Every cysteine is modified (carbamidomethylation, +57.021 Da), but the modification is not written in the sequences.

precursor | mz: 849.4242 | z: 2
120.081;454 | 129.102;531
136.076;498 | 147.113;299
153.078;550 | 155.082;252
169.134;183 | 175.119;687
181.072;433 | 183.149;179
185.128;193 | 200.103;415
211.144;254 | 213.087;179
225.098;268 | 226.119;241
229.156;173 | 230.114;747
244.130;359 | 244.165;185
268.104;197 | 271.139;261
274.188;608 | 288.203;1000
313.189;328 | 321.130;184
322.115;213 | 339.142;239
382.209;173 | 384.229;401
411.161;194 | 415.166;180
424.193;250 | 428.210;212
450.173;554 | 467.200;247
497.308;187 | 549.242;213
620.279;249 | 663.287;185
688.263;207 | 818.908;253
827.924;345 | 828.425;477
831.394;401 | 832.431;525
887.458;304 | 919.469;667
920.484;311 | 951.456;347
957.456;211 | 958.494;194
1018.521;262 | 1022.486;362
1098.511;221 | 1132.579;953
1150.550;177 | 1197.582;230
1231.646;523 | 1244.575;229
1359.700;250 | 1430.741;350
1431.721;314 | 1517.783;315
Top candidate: (carb)-HSAQVNVSGIQMDLR (confidence 0.90)
PTMs: carbamylation on the N-terminus
Formula: C69H116N24O24S
Calculated monoisotopic mass: 1696.8315 Da
Precursor error: +1.4 ppm
Share of listed intensity explained: 42%
Cleavages seen: 9 of 14
Measured neutral mass: 1696.834 Da
Stretches of unproven order: N6-V7, G9-D13
Assigned peaks: 288.203 (y2) | 1132.579 (y10) | 175.119 (y1) | 919.469 (y8) | 450.173 (b4-NH3) | 153.078 (a1) | 832.431 (y7) | 1231.646 (y11) | 181.072 (b1) | 244.130 (VSG internal) | 1430.741 (y13) | 313.189 (VNV internal) | 1517.783 (y14) | 1359.700 (y12) | 467.200 (b4) | 226.119 (VSG-H2O internal) | 339.142 (b3) | 549.242 (b5-NH3) | 268.104 (b2) | 663.287 (b6-NH3) | 321.130 (b3-H2O)

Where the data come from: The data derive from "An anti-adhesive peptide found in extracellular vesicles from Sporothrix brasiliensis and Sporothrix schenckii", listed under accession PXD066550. Taxon: Sporothrix sp. Protease: trypsin. MS/MS on Orbitrap Exploris 480, fragmentation by HCD.